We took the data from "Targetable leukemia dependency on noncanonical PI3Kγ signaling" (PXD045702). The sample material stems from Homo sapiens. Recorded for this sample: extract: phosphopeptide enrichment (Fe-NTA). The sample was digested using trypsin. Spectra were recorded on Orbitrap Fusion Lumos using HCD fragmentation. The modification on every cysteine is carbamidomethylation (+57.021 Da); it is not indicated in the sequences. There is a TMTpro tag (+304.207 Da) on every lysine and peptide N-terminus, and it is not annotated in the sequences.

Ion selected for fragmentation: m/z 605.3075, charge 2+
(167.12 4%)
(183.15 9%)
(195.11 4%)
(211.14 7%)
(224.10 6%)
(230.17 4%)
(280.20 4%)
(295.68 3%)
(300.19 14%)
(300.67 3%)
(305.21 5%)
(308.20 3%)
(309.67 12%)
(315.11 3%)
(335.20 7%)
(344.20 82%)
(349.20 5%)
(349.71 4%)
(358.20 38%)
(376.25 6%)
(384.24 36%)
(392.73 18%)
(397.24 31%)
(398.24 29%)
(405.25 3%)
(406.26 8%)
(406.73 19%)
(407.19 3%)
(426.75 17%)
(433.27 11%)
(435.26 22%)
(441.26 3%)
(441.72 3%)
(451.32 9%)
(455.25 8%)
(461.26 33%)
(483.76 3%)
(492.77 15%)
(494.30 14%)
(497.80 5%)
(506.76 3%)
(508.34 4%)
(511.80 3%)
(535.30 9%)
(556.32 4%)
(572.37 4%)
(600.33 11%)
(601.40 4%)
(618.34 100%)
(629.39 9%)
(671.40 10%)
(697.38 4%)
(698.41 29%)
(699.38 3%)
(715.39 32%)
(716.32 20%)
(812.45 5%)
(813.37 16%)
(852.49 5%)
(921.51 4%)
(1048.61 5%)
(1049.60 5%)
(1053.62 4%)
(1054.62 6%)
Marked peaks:
y3+: 300.19
y4+: 397.24
y5+: 494.30
b1+: 406.26
b2+: 535.30
b3+: 716.32
b4+: 813.37
b3-H3PO4+: 618.34
b4-H3PO4+: 715.39
b5-H3PO4+: 812.45
prec-H3PO4++: 556.32
internal PPL: 308.20
internal PPPL: 405.25
cleaved tag: 305.21
Proposed sequence: TET[Phospho]PPPLA (99%)
Mods: phosphorylation on T3
Calculated mass: 1208.6015 Da
Mass error: -0.8 ppm
Taxon: Homo sapiens
Neutral mass: 1208.600 Da